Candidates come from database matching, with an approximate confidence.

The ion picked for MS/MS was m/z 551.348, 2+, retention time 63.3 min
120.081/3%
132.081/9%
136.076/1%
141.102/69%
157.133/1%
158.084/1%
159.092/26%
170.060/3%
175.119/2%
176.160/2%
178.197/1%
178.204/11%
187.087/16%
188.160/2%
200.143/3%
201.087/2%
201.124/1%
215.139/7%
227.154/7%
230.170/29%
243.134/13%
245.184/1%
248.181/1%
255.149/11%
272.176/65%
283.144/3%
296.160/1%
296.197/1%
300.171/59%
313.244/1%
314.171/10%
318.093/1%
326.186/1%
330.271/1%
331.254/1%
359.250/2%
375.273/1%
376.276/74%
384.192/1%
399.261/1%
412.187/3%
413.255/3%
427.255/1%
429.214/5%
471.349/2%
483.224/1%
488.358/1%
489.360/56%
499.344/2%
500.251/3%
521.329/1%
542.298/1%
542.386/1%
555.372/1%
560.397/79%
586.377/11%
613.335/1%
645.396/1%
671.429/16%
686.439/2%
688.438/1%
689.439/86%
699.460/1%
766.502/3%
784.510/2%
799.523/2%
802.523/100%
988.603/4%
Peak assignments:
y1 +K(+229.16) 376.276
y2 +L 489.360
y3 +A 560.397
y4 +E 689.439
y5 +L 802.523
y6 +W 988.603
b2 +IW 300.171
b3 +L 413.255
b4 +E 542.298
b5 +A 613.335
y1-NH3 359.250
y2-H2O 471.349
y3-H2O 542.386
y4-H2O 671.429
y5-H2O 784.510
a2 272.176
internal EA 201.087
internal LE-CO 215.139
internal LE 243.134
internal LEA-H2O 296.160
internal LEA 314.171
internal LEAL 427.255
internal WLE 429.214
internal WLEA 500.251
immonium W 159.092
tag ion 230.170
Candidate sequences:
1. IWLEALK(+229.16) | tentative, 50%
2. LWLEAIK(+229.16) | tentative, 50%
These differ only by I and L, which have the same mass.

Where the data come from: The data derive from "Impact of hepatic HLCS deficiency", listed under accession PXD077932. The sample material stems from Mus musculus. Protease for the digest: trypsin. The fragmentation method was HCD, and the measurements were made on Orbitrap Fusion Lumos.